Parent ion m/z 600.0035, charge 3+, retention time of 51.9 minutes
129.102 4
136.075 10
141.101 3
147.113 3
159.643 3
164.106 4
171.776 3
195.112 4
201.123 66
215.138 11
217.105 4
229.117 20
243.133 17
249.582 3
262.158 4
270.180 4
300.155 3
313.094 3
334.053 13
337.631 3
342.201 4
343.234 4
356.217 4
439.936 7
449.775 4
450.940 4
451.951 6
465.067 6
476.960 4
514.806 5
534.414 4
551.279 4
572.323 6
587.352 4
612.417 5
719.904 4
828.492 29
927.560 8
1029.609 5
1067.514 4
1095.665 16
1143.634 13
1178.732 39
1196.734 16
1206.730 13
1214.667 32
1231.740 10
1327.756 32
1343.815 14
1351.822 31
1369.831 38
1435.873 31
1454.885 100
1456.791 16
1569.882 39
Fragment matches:
y1+ +K: 147.11
y3+ +PV: 343.23
y5+ +LR: 612.42
y7+ +SE: 828.49
y8+ +V: 927.56
y9++ +T: 514.81
y10+ +D: 1143.63
y10++: 572.32
y11+ +A: 1214.67
y12+ +L: 1327.76
y13+ +E: 1456.79
y14+ +L: 1569.88
b2+ +DI: 229.12
b3+ +L: 342.20
y1-H2O+: 129.10
y13-H2O++: 719.90
a2+: 201.12
LAD internal: 300.16
ILE internal: 356.22
Candidate: DILELADTVSELRPVK (prob. 99%)
Modifications: none
Cleavages seen: 11 of 15
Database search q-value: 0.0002
Residues the ladder does not order: D1-I2, S10-E11, L12-R13, P14-V15

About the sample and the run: The proteins had been digested by trypsin. Data acquired on Q Exactive Plus.